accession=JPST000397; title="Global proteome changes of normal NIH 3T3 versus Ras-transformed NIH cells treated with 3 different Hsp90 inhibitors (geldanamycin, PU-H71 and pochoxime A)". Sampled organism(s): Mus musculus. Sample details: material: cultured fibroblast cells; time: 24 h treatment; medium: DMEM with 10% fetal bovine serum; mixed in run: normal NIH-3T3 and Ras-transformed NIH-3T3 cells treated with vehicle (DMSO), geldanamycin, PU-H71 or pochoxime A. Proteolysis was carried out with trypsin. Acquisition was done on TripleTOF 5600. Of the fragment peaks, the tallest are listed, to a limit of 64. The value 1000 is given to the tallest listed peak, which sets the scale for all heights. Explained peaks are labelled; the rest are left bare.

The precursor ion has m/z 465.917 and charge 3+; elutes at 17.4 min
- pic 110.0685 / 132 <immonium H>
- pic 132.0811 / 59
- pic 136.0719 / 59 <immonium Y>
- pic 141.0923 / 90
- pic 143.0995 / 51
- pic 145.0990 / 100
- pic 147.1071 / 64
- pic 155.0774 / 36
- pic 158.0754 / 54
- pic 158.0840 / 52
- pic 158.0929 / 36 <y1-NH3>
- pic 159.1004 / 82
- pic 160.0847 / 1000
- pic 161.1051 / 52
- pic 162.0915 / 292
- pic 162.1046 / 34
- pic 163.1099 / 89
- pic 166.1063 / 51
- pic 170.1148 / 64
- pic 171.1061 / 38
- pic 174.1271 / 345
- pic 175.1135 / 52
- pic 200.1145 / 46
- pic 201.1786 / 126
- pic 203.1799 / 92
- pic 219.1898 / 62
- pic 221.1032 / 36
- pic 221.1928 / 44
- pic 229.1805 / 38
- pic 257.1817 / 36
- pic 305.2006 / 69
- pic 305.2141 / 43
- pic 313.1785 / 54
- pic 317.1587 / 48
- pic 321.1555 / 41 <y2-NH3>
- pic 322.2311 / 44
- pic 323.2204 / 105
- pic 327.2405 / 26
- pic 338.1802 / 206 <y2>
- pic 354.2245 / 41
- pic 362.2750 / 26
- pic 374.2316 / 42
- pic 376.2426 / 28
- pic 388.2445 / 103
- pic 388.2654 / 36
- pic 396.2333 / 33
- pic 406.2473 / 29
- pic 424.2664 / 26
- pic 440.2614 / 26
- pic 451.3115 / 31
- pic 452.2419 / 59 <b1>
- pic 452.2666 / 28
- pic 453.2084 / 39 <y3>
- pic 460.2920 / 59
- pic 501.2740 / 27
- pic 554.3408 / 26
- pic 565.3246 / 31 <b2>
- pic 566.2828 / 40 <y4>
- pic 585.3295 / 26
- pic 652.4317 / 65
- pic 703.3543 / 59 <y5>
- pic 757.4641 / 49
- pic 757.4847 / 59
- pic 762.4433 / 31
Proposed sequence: (itraq8)-M(ox)LQHIDYR
Confidence: probable
Mods: an iTRAQ 8-plex tag on the N-terminus and oxidation on M1 | Elemental formula: C54[13C]7H98N17[15N]O17S | Calculated monoisotopic mass: 1394.7283 Da | Matched intensity: 14% | Bond coverage: 6 of 7 | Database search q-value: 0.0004 | Measured neutral mass: 1394.729 Da | Stretches of unproven order: Y7-R8